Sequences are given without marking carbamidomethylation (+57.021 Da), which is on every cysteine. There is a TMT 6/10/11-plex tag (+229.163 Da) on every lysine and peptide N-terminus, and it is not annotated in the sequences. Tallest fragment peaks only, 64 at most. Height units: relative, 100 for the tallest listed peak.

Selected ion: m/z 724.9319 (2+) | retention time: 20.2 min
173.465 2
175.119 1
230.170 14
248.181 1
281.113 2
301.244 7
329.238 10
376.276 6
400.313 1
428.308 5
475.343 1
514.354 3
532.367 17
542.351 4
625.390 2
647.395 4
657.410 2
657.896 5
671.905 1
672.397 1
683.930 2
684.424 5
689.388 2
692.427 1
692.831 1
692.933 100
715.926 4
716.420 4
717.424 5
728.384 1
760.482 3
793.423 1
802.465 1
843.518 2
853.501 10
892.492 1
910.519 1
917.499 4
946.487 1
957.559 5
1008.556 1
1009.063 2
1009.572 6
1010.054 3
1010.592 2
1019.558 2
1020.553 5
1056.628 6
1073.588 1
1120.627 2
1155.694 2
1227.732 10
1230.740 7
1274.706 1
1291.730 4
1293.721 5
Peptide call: VVNM[Oxidation]LDGVK
Probability: 99%
Modifications: oxidation on M4 | Elemental formula: C58[13C]8H115N13[15N]2O18S | Calculated mass: 1447.8474 Da | Mass error: +1.3 ppm | Intensity explained: 72% | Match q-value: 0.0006 | Protein: Large ribosomal subunit protein uL6 alpha-beta domain-containing protein (CHLRE_12g494050v5, A8JDP4) | Protein positions: 126-134 | Species: Chlamydomonas reinhardtii | Precursor neutral mass: 1447.849 Da | Residues whose order the peaks leave open: none
Annotation: intact tag = 230.170, a1 = 301.244, b1 = 329.238, y1 = 376.276, a2 = 400.313, b2 = 428.308, y2 = 475.343, a3 = 514.354, y3 = 532.367, b3 = 542.351, b4-CH4SO = 625.390, y4 = 647.395, b4 = 689.388, prec-CH4SO++ = 692.933, prec-H2O++ = 715.926, prec-NH3++ = 716.420, y5 = 760.482, b5 = 802.465, y6-CH4SO = 843.518, b6-CH4SO = 853.501, b7-CH4SO = 910.519, b6 = 917.499, y7-CH4SO = 957.559, y8-CH4SO = 1056.628, b8 = 1073.588, y8 = 1120.627

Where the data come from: Organism: Chlamydomonas reinhardtii. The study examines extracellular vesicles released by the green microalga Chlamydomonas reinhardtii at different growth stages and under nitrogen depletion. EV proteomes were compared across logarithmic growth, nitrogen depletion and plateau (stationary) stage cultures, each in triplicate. Proteins were digested with trypsin. Note that the data were acquired on Orbitrap Fusion with HCD fragmentation.